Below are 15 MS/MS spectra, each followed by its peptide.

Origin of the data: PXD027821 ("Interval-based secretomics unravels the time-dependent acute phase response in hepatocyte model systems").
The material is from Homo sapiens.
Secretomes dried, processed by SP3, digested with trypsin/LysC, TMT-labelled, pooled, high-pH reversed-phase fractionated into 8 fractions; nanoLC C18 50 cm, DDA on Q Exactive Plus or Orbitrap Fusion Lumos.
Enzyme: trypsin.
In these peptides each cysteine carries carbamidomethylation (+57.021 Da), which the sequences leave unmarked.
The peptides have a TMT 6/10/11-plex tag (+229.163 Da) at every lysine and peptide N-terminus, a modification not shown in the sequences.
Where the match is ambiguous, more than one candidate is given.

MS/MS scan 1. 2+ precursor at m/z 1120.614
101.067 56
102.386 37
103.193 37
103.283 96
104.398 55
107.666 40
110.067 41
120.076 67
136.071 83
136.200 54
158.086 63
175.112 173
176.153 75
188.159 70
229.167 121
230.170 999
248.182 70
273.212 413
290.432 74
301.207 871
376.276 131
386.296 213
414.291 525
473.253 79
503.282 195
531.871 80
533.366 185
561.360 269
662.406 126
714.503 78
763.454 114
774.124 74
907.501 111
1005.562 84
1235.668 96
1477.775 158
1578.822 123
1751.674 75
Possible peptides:
1. AIFTTGQGASAVGLTAYVQR (prob. 0.90)
Modifications: only the fixed ones
Chemical formula: C97[13C]4H163N26[15N]O30
Calculated monoisotopic mass: 2239.2164 Da
Matched intensity: 69%
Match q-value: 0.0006
Protein match: DNA replication licensing factor MCM2 (MCM2, P49736)
Neutral mass: 2239.213 Da
Stretches of unproven order: G6-G8, A9-V12, G13-R20
What each peak is: [(230.170, "tag ion"), (273.212, "a1"), (301.207, "b1"), (386.296, "a2"), (414.291, "b2"), (533.366, "a3"), (561.360, "b3"), (662.406, "b4"), (763.454, "b5"), (907.501, "y8"), (1005.562, "b8"), (1235.668, "y12"), (1477.775, "y15"), (1578.822, "y16")]

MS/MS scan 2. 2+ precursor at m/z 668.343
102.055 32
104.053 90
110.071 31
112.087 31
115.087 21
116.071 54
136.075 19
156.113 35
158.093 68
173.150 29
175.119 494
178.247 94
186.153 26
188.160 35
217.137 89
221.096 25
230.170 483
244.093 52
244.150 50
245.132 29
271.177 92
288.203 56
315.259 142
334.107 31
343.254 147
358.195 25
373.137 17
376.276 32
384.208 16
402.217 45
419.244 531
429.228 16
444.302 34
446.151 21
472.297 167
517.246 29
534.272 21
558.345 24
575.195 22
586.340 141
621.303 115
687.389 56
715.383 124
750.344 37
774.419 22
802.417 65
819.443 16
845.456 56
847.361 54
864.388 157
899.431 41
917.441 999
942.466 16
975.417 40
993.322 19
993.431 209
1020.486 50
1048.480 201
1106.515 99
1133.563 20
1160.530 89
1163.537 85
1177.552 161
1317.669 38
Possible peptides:
1. IENESDMIR (prob. 0.99)
Modifications: only the fixed ones
Chemical formula: C52[13C]4H95N14[15N]O20S
Calculated monoisotopic mass: 1334.6703 Da
Matched intensity: 82%
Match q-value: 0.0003
Protein match: Syntaxin-binding protein 3 (STXBP3, O00186)
Neutral mass: 1334.671 Da
Stretches of unproven order: none
What each peak is: [(102.055, "immonium E"), (104.053, "immonium M"), (112.087, "immonium R-NH3"), (158.093, "y1-NH3"), (175.119, "y1"), (217.137, "internal MI-CO"), (230.170, "tag ion"), (244.093, "internal EN"), (245.132, "internal MI"), (271.177, "y2-NH3"), (288.203, "y2"), (315.259, "a1"), (334.107, "internal SDM"), (343.254, "b1"), (373.137, "internal ENE"), (402.217, "y3-NH3"), (419.244, "y3"), (444.302, "a2"), (446.151, "internal NESD"), (472.297, "b2"), (517.246, "y4-NH3"), (534.272, "y4"), (558.345, "a3"), (586.340, "b3"), (621.303, "y5"), (687.389, "a4"), (715.383, "b4"), (750.344, "y6"), (774.419, "a5"), (802.417, "b5"), (847.361, "y7-NH3"), (864.388, "y7"), (899.431, "b6-H2O"), (917.441, "b6"), (975.417, "y8-H2O"), (993.431, "y8"), (1020.486, "a7"), (1048.480, "b7")]

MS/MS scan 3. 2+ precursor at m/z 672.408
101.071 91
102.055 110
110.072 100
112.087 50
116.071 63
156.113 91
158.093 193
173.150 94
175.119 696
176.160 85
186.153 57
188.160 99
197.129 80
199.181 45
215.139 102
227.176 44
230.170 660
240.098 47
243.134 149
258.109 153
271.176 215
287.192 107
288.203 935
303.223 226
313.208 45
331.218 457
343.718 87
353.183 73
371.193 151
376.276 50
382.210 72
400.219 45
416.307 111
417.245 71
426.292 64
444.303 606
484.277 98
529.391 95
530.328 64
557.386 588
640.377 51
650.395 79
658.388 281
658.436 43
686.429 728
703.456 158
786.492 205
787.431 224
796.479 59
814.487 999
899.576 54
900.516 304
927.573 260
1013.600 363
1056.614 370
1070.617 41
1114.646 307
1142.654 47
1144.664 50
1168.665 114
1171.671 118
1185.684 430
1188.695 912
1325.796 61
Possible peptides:
1. TLIEQIELR (prob. 0.99)
Modifications: only the fixed ones
Chemical formula: C57[13C]4H107N14[15N]O18
Calculated monoisotopic mass: 1342.8023 Da
Matched intensity: 75%
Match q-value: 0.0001
Protein match: Conserved oligomeric Golgi complex subunit 3 (COG3, Q96JB2)
Neutral mass: 1342.801 Da
Stretches of unproven order: none
What each peak is: [(101.071, "immonium Q"), (102.055, "immonium E"), (112.087, "immonium R-NH3"), (158.093, "y1-NH3"), (175.119, "y1"), (199.181, "internal LI-CO"), (215.139, "internal IE-CO"), (227.176, "internal LI"), (230.170, "tag ion"), (240.098, "internal EQ-H2O"), (243.134, "internal IE"), (258.109, "internal EQ"), (271.176, "y2-NH3"), (288.203, "y2"), (303.223, "a1"), (331.218, "b1"), (353.183, "internal IEQ-H2O"), (371.193, "internal IEQ"), (400.219, "y3-NH3"), (416.307, "a2"), (417.245, "y3"), (426.292, "b2-H2O"), (444.303, "b2"), (484.277, "internal LIEQ"), (529.391, "a3"), (530.328, "y4"), (557.386, "b3"), (640.377, "y5-H2O"), (658.388, "y5"), (658.436, "a4"), (686.429, "b4"), (786.492, "a5"), (787.431, "y6"), (796.479, "b5-H2O"), (814.487, "b5"), (899.576, "a6"), (900.516, "y7"), (927.573, "b6"), (1013.600, "y8"), (1056.614, "b7")]

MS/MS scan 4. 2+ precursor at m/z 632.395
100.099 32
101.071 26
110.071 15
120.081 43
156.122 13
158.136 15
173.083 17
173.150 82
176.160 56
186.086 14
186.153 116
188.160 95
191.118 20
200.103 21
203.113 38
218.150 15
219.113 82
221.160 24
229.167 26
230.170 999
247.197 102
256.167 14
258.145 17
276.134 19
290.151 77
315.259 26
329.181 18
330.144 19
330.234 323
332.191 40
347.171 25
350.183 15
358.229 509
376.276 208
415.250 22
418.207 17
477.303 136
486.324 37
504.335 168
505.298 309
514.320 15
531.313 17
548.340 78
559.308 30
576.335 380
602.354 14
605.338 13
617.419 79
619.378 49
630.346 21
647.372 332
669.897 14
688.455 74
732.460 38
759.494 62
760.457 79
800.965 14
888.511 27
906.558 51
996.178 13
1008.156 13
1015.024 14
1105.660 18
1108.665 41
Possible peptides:
1. QFAAIQK (prob. 0.99)
Modifications: only the fixed ones
Chemical formula: C53[13C]8H100N12[15N]2O14
Calculated monoisotopic mass: 1262.7753 Da
Matched intensity: 80%
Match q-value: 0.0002
Protein match: Ubiquitin conjugation factor E4 A (UBE4A, Q14139)
Neutral mass: 1262.775 Da
Stretches of unproven order: none
What each peak is: [(101.071, "immonium Q"), (120.081, "immonium F"), (191.118, "internal FA-CO"), (219.113, "internal FA"), (230.170, "tag ion"), (256.167, "internal AAI"), (290.151, "internal FAA"), (330.234, "a1"), (358.229, "b1"), (376.276, "y1"), (477.303, "a2"), (486.324, "y2-H2O"), (504.335, "y2"), (505.298, "b2"), (548.340, "a3"), (559.308, "b3-NH3"), (576.335, "b3"), (617.419, "y3"), (619.378, "a4"), (630.346, "b4-NH3"), (647.372, "b4"), (688.455, "y4"), (732.460, "a5"), (759.494, "y5"), (760.457, "b5"), (888.511, "b6"), (906.558, "y6")]

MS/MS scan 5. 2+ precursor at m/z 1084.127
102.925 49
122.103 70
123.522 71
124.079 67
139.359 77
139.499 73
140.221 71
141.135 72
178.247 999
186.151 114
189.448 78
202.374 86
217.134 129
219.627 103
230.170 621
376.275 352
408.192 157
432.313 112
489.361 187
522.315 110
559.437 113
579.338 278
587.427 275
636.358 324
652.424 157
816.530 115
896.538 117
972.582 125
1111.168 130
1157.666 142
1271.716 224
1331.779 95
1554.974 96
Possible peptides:
1. KQEQANNPFYIK (prob. 0.99)
Modifications: only the fixed ones
Chemical formula: C91[13C]12H162N21[15N]3O26
Calculated monoisotopic mass: 2166.2406 Da
Matched intensity: 55%
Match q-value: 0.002
Protein match: AP-3 complex subunit delta-1 (AP3D1, O14617)
Neutral mass: 2166.239 Da
Stretches of unproven order: Q2-Q4, A5-N6, P8-F9
What each peak is: [(230.170, "tag ion"), (376.275, "y1"), (408.192, "internal PFY"), (489.361, "y2"), (559.437, "a1"), (579.338, "b6^2+"), (587.427, "b1"), (636.358, "b7^2+"), (652.424, "y3"), (816.530, "a3"), (896.538, "y5"), (972.582, "b4"), (1157.666, "b6"), (1271.716, "b7")]

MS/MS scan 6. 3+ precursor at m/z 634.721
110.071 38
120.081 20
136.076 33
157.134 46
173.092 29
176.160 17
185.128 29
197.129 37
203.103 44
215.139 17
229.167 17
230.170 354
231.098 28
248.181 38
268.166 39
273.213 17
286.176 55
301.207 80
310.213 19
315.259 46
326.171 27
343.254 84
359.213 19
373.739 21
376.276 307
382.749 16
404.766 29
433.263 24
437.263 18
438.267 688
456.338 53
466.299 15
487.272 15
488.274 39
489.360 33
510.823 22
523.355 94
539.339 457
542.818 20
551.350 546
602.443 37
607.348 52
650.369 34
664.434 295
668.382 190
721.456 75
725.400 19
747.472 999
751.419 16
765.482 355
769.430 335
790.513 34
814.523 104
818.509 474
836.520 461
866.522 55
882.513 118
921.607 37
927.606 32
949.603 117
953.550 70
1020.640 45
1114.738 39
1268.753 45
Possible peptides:
1. AHILTALAITEYK (prob. 0.99)
Modifications: only the fixed ones
Chemical formula: C83[13C]8H150N18[15N]2O23
Calculated monoisotopic mass: 1901.1392 Da
Matched intensity: 86%
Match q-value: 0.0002
Protein match: Superkiller complex protein 3 (SKIC3, Q6PGP7)
Neutral mass: 1901.141 Da
Stretches of unproven order: none
What each peak is: [(110.071, "immonium H"), (136.076, "immonium Y"), (157.134, "internal AL-CO"), (173.092, "internal TA"), (185.128, "internal AL"), (197.129, "internal LT-H2O"), (203.103, "internal TE-CO"), (215.139, "internal LT"), (230.170, "tag ion"), (231.098, "internal TE"), (268.166, "internal LTA-H2O"), (273.213, "a1"), (286.176, "internal LTA"), (301.207, "b1"), (376.276, "y1"), (438.267, "b2"), (466.299, "b7-H2O^2+"), (510.823, "b8^2+"), (523.355, "a3"), (539.339, "y2"), (551.350, "b3"), (650.369, "y3-H2O"), (664.434, "b4"), (668.382, "y3"), (747.472, "b5-H2O"), (751.419, "y4-H2O"), (765.482, "b5"), (769.430, "y4"), (818.509, "b6-H2O"), (836.520, "b6"), (882.513, "y5"), (921.607, "a7"), (949.603, "b7"), (953.550, "y6"), (1020.640, "b8")]

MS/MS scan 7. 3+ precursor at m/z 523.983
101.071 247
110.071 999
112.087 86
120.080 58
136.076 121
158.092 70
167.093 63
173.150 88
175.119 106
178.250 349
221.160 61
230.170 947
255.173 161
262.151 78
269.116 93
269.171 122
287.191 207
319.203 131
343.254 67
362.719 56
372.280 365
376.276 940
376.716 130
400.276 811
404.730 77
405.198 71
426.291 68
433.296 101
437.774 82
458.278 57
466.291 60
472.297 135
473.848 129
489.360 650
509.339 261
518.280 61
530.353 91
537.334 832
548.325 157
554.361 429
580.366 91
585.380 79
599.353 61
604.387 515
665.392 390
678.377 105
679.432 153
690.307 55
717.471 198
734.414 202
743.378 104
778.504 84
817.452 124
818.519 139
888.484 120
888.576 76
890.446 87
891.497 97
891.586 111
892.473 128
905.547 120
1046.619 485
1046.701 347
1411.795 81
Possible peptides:
1. GIHQSTIDLK (prob. 0.99)
Modifications: only the fixed ones
Chemical formula: C64[13C]8H122N16[15N]2O20
Calculated monoisotopic mass: 1568.9292 Da
Matched intensity: 60%
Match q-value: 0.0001
Protein match: E3 ubiquitin/ISG15 ligase TRIM25 (TRIM25, Q14258)
Neutral mass: 1568.927 Da
Stretches of unproven order: none
What each peak is: [(101.071, "immonium Q"), (110.071, "immonium H"), (230.170, "tag ion"), (269.171, "b3^2+"), (287.191, "b1"), (372.280, "a2"), (376.276, "y1"), (376.716, "b5^2+"), (400.276, "b2"), (489.360, "y2"), (509.339, "a3"), (537.334, "b3"), (604.387, "y3"), (665.392, "b4"), (717.471, "y4"), (734.414, "b5-H2O"), (818.519, "y5"), (905.547, "y6")]

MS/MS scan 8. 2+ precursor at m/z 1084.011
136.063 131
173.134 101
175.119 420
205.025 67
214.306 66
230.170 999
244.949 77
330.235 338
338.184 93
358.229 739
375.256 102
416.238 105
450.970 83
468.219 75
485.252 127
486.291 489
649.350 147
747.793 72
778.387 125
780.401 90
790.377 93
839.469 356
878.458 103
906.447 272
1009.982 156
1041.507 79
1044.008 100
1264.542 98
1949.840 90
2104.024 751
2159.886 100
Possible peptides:
1. QQYEQCM[Oxidation]DLQLFYR (prob. 0.99)
Modifications: oxidation on M7
Chemical formula: C92[13C]4H144N23[15N]O29S2
Calculated monoisotopic mass: 2166.0077 Da
Matched intensity: 66%
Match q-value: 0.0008
Protein match: Spectrin alpha chain, non-erythrocytic 1 (SPTAN1, Q13813)
Neutral mass: 2166.007 Da
Stretches of unproven order: C6-D8, L9-L11
What each peak is: [(175.119, "y1"), (230.170, "tag ion"), (330.235, "a1"), (338.184, "y2"), (358.229, "b1"), (468.219, "y3-NH3"), (485.252, "y3"), (486.291, "b2"), (649.350, "b3"), (778.387, "b4"), (839.469, "y6"), (878.458, "a5"), (906.447, "b5"), (1264.542, "b8-CH4SO")]

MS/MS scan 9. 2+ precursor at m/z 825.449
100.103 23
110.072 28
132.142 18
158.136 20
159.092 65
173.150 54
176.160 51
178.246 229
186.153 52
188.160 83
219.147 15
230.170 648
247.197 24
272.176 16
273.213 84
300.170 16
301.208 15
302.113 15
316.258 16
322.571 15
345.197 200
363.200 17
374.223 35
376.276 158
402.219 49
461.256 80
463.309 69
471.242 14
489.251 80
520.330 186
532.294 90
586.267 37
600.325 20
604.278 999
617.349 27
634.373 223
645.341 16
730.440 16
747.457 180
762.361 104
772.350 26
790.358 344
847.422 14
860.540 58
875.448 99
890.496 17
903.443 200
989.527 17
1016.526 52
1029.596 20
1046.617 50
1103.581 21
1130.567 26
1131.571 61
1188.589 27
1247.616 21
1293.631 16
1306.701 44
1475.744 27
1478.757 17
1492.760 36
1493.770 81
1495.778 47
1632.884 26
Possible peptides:
1. DGSDWILNGSK (prob. 0.99)
Modifications: only the fixed ones
Chemical formula: C67[13C]8H118N16[15N]2O23
Calculated monoisotopic mass: 1648.8826 Da
Matched intensity: 75%
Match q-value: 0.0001
Protein match: Long-chain specific acyl-CoA dehydrogenase, mitochondrial (ACADL, P28330)
Neutral mass: 1648.883 Da
Stretches of unproven order: none
What each peak is: [(159.092, "immonium W"), (230.170, "tag ion"), (272.176, "internal WI-CO"), (300.170, "internal WI"), (302.113, "internal DW"), (345.197, "b1"), (374.223, "a2"), (376.276, "y1"), (402.219, "b2"), (461.256, "a3"), (463.309, "y2"), (471.242, "b3-H2O"), (489.251, "b3"), (520.330, "y3"), (586.267, "b4-H2O"), (604.278, "b4"), (617.349, "y4-NH3"), (634.373, "y4"), (747.457, "y5"), (762.361, "a5"), (772.350, "b5-H2O"), (790.358, "b5"), (860.540, "y6"), (875.448, "a6"), (903.443, "b6"), (1016.526, "b7"), (1029.596, "y7-NH3"), (1046.617, "y7"), (1130.567, "b8")]

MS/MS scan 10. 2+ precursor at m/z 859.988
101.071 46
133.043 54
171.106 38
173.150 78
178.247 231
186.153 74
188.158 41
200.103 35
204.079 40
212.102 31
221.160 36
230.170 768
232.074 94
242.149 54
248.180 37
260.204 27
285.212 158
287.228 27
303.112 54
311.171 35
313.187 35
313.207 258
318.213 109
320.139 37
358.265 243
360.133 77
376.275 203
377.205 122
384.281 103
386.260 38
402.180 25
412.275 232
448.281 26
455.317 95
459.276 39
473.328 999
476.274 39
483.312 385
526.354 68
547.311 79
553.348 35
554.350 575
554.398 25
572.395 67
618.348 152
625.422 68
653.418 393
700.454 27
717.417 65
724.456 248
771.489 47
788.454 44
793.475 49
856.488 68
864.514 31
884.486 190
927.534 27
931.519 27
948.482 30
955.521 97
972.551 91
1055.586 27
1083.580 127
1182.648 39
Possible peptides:
1. M[Oxidation]VAAVACAQVPK (prob. 0.99)
Modifications: oxidation on M1
Chemical formula: C69[13C]8H133N17[15N]2O20S2
Calculated monoisotopic mass: 1717.9625 Da
Matched intensity: 73%
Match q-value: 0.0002
Protein match: Methylcrotonoyl-CoA carboxylase beta chain, mitochondrial (MCCC2, Q9HCC0)
Neutral mass: 1717.961 Da
Stretches of unproven order: none
What each peak is: [(101.071, "immonium Q"), (133.043, "immonium C(cam)"), (230.170, "tag ion"), (242.149, "internal VAA"), (303.112, "internal ACA"), (313.187, "internal AAVA"), (358.265, "y1-H2O"), (360.133, "internal CAQ"), (376.275, "y1"), (377.205, "b1"), (402.180, "internal AVAC"), (412.275, "b2-CH4SO"), (448.281, "a2"), (455.317, "y2-H2O"), (473.328, "y2"), (476.274, "b2"), (483.312, "b3-CH4SO"), (547.311, "b3"), (554.350, "b4-CH4SO"), (572.395, "y3"), (618.348, "b4"), (653.418, "b5-CH4SO"), (700.454, "y4"), (717.417, "b5"), (724.456, "b6-CH4SO"), (771.489, "y5"), (788.454, "b6"), (884.486, "b7-CH4SO"), (931.519, "y6"), (948.482, "b7"), (955.521, "b8-CH4SO"), (1083.580, "b9-CH4SO"), (1182.648, "b10-CH4SO")]

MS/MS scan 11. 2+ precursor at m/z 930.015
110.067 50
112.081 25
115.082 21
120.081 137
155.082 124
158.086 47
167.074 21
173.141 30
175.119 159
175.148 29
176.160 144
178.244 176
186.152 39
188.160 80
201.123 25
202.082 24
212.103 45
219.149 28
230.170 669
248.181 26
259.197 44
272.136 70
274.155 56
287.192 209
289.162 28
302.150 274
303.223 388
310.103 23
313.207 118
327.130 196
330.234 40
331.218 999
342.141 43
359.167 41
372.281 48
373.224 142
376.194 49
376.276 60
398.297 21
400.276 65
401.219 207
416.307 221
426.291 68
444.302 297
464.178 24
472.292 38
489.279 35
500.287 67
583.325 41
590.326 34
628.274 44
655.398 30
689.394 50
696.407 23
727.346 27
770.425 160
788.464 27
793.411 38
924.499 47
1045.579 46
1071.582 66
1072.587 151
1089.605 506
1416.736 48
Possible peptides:
1. TIPNDPGFVVTLSNR (prob. 0.99)
Modifications: only the fixed ones
Chemical formula: C80[13C]4H136N21[15N]O25
Calculated monoisotopic mass: 1858.0152 Da
Matched intensity: 73%
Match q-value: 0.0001
Protein match: Ubiquitin carboxyl-terminal hydrolase 7 (USP7, Q93009)
Neutral mass: 1858.015 Da
Stretches of unproven order: P3-N4, P6-G7
What each peak is: [(120.081, "immonium F"), (155.082, "internal PG"), (175.119, "y1"), (201.123, "internal VT"), (202.082, "internal SN"), (212.103, "internal PN"), (230.170, "tag ion"), (272.136, "y2-NH3"), (289.162, "y2"), (302.150, "internal PGF"), (303.223, "a1"), (327.130, "internal PND"), (331.218, "b1"), (359.167, "y3-NH3"), (376.194, "y3"), (401.219, "internal PGFV"), (416.307, "a2"), (426.291, "b2-H2O"), (444.302, "b2"), (489.279, "y4"), (500.287, "internal PGFVV"), (590.326, "y5"), (628.274, "internal PNDPGF"), (655.398, "b4"), (689.394, "y6"), (770.425, "b5"), (788.464, "y7"), (924.499, "b7"), (1072.587, "y10-NH3"), (1089.605, "y10")]

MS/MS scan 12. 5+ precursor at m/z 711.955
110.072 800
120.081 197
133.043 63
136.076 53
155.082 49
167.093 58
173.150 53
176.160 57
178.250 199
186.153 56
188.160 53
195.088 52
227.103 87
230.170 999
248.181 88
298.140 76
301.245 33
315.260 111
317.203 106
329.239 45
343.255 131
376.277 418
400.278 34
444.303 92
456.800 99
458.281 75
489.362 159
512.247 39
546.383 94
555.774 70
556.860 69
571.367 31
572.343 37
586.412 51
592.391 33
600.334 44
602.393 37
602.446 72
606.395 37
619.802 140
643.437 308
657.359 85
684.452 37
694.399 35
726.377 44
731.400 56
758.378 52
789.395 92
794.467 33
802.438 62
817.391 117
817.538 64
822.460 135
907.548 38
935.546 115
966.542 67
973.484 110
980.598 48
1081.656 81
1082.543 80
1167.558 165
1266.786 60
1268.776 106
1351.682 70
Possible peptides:
1. SPWGCVGHGALYHSQSPEAFFAHCPGIK (prob. 0.90)
Modifications: only the fixed ones
Chemical formula: C156[13C]8H237N41[15N]2O42S2
Calculated monoisotopic mass: 3554.7382 Da
Matched intensity: 63%
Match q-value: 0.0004
Protein match: 2-oxoisovalerate dehydrogenase subunit beta, mitochondrial (BCKDHB, P21953)
Neutral mass: 3554.739 Da
Stretches of unproven order: P2-W3, V6-G7, Y12-C24
What each peak is: [(110.072, "immonium H"), (120.081, "immonium F"), (133.043, "immonium C(cam)"), (136.076, "immonium Y"), (155.082, "internal PG"), (167.093, "internal GH-CO"), (195.088, "internal GH"), (227.103, "internal PE"), (230.170, "tag ion"), (298.140, "internal PEA"), (317.203, "b1"), (376.277, "y1"), (489.362, "y2"), (546.383, "y3"), (555.774, "b8^2+"), (572.343, "a3"), (600.334, "b3"), (619.802, "b10^2+"), (643.437, "y4"), (657.359, "b4"), (789.395, "a5"), (817.391, "b5"), (973.484, "b7"), (1167.558, "b9"), (1351.682, "b11")]

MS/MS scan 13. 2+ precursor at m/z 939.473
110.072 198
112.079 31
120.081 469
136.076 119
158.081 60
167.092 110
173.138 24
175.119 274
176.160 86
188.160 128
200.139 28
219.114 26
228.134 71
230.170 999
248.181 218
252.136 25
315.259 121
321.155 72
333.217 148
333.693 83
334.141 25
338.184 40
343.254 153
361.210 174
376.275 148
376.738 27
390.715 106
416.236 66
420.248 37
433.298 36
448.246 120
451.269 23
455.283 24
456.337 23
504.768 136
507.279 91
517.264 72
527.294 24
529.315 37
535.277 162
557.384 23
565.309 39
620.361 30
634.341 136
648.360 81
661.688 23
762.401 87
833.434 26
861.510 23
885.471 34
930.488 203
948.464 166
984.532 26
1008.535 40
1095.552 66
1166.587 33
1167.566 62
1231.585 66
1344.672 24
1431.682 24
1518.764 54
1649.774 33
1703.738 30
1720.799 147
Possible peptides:
1. MSSINADFAFNLYR (prob. 0.99)
Modifications: only the fixed ones
Chemical formula: C82[13C]4H129N20[15N]O24S
Calculated monoisotopic mass: 1876.9345 Da
Matched intensity: 56%
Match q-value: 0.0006
Protein match: Thyroxine-binding globulin (SERPINA7, P05543)
Neutral mass: 1876.931 Da
Stretches of unproven order: none
What each peak is: [(120.081, "immonium F"), (136.076, "immonium Y"), (175.119, "y1"), (230.170, "tag ion"), (321.155, "y2-NH3"), (333.217, "a1"), (334.141, "internal ADF"), (338.184, "y2"), (361.210, "b1"), (420.248, "a2"), (448.246, "b2"), (451.269, "y3"), (507.279, "a3"), (517.264, "b3-H2O"), (535.277, "b3"), (565.309, "y4"), (648.360, "b4"), (762.401, "b5"), (833.434, "b6"), (930.488, "y7"), (948.464, "b7"), (1095.552, "b8"), (1166.587, "b9")]

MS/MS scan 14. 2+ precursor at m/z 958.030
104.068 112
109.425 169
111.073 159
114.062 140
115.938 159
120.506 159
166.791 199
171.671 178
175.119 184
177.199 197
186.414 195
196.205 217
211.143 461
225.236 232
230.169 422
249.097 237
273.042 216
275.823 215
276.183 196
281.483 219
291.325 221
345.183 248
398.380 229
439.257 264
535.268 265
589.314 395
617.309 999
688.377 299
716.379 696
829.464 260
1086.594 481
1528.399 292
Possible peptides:
1. DSGQVIPLIVESCIR (prob. 0.90)
Modifications: only the fixed ones
Chemical formula: C80[13C]4H144N21[15N]O26S
Calculated monoisotopic mass: 1914.0447 Da
Matched intensity: 42%
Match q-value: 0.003
Protein match: SLIT-ROBO Rho GTPase-activating protein 1 (SRGAP1, Q7Z6B7)
Neutral mass: 1914.045 Da
Stretches of unproven order: D1-Q4, P7-E11, S12-I14
What each peak is: [(175.119, "y1"), (230.169, "tag ion"), (535.268, "y4"), (589.314, "a4"), (617.309, "b4"), (716.379, "b5"), (829.464, "b6"), (1086.594, "y9")]

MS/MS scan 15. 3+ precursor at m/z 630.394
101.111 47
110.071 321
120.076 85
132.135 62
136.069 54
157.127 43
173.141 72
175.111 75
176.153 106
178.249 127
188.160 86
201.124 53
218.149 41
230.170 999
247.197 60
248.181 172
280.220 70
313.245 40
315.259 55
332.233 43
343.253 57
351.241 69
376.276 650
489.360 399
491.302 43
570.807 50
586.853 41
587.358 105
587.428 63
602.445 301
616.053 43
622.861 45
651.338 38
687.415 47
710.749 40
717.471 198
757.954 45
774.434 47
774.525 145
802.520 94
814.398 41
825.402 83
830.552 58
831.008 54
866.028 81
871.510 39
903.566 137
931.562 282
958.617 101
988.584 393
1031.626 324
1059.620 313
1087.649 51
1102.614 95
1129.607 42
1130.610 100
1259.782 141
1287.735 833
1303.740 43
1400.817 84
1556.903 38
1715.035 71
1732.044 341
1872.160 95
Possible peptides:
1. KNTEGALDLLK (prob. 0.99)
Modifications: only the fixed ones
Chemical formula: C76[13C]12H152N17[15N]3O24
Calculated monoisotopic mass: 1888.1602 Da
Matched intensity: 62%
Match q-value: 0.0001
Protein match: Transcription elongation factor A protein 3 (TCEA3, O75764)
Neutral mass: 1888.160 Da
Stretches of unproven order: none
What each peak is: [(230.170, "tag ion"), (351.241, "b2^2+"), (376.276, "y1"), (489.360, "y2"), (586.853, "b7^2+"), (587.428, "b1"), (602.445, "y3"), (717.471, "y4"), (774.525, "a3"), (802.520, "b3"), (830.552, "y5"), (903.566, "a4"), (931.562, "b4"), (958.617, "y7"), (988.584, "b5"), (1031.626, "a6"), (1059.620, "b6"), (1087.649, "y8"), (1287.735, "b8"), (1400.817, "b9")]